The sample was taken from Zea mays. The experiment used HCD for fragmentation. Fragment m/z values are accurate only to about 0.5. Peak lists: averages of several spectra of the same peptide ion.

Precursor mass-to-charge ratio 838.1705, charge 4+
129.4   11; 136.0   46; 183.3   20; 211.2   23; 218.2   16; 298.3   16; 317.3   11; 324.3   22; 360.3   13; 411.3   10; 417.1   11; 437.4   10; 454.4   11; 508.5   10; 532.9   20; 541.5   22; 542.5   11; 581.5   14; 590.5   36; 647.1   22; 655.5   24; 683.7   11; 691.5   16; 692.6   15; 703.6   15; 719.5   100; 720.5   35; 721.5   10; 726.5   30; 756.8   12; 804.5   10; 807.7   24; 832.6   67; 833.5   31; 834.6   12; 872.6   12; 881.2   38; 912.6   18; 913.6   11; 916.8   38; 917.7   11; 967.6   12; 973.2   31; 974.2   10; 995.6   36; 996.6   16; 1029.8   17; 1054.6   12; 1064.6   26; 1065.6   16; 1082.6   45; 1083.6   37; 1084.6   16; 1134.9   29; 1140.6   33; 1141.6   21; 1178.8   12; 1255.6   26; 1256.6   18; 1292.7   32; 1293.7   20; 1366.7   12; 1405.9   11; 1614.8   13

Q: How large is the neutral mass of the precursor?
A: With 1.00728 as the proton mass, (m/z − 1.00728) × 4 = 3348.653 Da.

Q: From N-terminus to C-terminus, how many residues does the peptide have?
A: 30 residues.

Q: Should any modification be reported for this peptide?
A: Negative.

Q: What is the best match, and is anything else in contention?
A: RTFGQEIYSPLLLAFTEQDGGNWANSHVAK
ID confidence: confident
Competing matches: none found

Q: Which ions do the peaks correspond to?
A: [(218.2, "y2"), (317.3, "y3"), (454.4, "y4"), (541.5, "y5"), (655.5, "y6"), (726.5, "y7"), (912.6, "y8"), (1083.6, "y10"), (1140.6, "y11"), (1255.6, "y12"), (807.7, "y15^2+"), (881.2, "y16^2+"), (916.8, "y17^2+"), (973.2, "y18^2+"), (1029.8, "y19^2+"), (1134.9, "y21^2+"), (719.5, "b6"), (360.3, "b6^2+"), (832.6, "b7"), (417.1, "b7^2+"), (995.6, "b8"), (1082.6, "b9"), (1292.7, "b11"), (647.1, "b11^2+"), (1405.9, "b12"), (703.6, "b12^2+"), (437.4, "y4-NH3"), (1366.7, "y13-NH3"), (1064.6, "b9-H2O"), (691.5, "a6"), (804.5, "a7"), (967.6, "a8"), (1054.6, "a9"), (590.5, "b5 or b10^2+"), (756.8, "y21^3+ or y14^2+"), (136.0, "Y immonium"), (720.5, "b6 13C"), (833.5, "b7 13C"), (913.6, "y8 13C"), (996.6, "b8 13C"), (1065.6, "b9-H2O 13C"), (1084.6, "y10 13C"), (1141.6, "y11 13C"), (1256.6, "y12 13C"), (1293.7, "b11 13C")]

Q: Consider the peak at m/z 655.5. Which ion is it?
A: m/z 655.5 is labelled y6, which refers to the last 6 residues (NSHVAK), charge 1+.

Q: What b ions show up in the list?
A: b6, b7, b8, b9, b11 and b12.